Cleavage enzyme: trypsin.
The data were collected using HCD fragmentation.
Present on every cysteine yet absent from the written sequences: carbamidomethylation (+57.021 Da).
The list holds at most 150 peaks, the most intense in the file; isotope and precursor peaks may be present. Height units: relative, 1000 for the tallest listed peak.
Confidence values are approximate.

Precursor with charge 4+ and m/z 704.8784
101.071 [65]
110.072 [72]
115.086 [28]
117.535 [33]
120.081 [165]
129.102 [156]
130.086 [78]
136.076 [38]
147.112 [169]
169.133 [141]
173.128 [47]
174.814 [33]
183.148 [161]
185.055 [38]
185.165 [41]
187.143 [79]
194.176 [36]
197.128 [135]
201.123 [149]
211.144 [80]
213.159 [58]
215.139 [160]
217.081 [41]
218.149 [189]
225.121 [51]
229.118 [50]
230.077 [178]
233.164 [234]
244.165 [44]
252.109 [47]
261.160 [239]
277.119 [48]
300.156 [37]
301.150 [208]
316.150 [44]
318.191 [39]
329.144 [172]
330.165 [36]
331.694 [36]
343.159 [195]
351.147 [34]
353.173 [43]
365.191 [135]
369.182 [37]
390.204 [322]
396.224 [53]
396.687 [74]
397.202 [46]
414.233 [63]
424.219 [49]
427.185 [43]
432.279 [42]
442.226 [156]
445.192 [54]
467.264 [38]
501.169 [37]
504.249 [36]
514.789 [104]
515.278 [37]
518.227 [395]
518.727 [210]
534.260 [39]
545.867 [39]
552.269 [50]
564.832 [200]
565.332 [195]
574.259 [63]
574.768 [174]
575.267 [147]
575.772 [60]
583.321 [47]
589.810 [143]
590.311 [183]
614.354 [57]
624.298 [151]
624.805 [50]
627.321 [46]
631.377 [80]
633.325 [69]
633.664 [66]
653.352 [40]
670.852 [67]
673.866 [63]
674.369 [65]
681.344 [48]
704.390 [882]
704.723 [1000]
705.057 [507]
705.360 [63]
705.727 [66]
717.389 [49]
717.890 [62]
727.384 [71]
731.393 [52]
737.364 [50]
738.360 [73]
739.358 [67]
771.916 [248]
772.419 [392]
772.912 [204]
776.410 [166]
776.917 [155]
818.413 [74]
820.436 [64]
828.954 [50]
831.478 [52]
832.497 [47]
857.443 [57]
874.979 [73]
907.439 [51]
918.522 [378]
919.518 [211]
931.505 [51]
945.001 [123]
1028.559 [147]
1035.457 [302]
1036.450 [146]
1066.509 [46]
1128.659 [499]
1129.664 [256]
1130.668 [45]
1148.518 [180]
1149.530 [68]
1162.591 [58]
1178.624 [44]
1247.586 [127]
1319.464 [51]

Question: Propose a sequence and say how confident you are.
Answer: NHLPQDSQDLVLGGDVPISSIQATIAK
Assignment confidence: confident

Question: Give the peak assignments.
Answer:
| m/z | ion |
|---|---|
| 147.11 | y1 |
| 218.15 | y2 |
| 432.28 | y4 |
| 631.38 | y6 |
| 831.48 | y8 |
| 918.52 | y9 |
| 1128.66 | y11 |
| 564.83 | y11^2 |
| 252.11 | b2 |
| 365.19 | b3 |
| 590.31 | b5 |
| 353.17 | b6^2 |
| 396.69 | b7^2 |
| 1035.46 | b9 |
| 518.23 | b9^2 |
| 1148.52 | b10 |
| 574.77 | b10^2 |
| 1247.59 | b11 |
| 624.30 | b11^2 |
| 129.10 | y1-H2O |
| 130.09 | y1-NH3 |
| 201.12 | y2-NH3 |
| 614.35 | y6-NH3 |
| 230.08 | int(GGD) |
| 301.15 | int(QAT) |
| 329.14 | int(GGDV) |
| 343.16 | int(LGGD) |
| 414.23 | int(IQAT) |
| 101.07 | imm(Q) |
| 110.07 | imm(H) |
| 518.73 | b9^2 isotope |
| 565.33 | y11^2 isotope |
| 575.27 | b10^2 isotope |
| 575.77 | b10^2 2nd isotope |
| 624.81 | b11^2 isotope |
| 919.52 | y9 isotope |
| 1129.66 | y11 isotope |
| 1130.67 | y11 2nd isotope |
| 1149.53 | b10 isotope |

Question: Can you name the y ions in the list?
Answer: y1, y2, y4, y6, y8, y9 and y11.

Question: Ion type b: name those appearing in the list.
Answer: b2, b3, b5, b6, b7, b9, b10 and b11.

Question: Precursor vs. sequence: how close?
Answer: By calculation the m/z is 704.8752, which means an error of +4.6 ppm.

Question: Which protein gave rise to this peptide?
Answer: Tyrosine-protein phosphatase non-receptor type 23 (PTPN23, Q9H3S7), residues 1478 to 1504.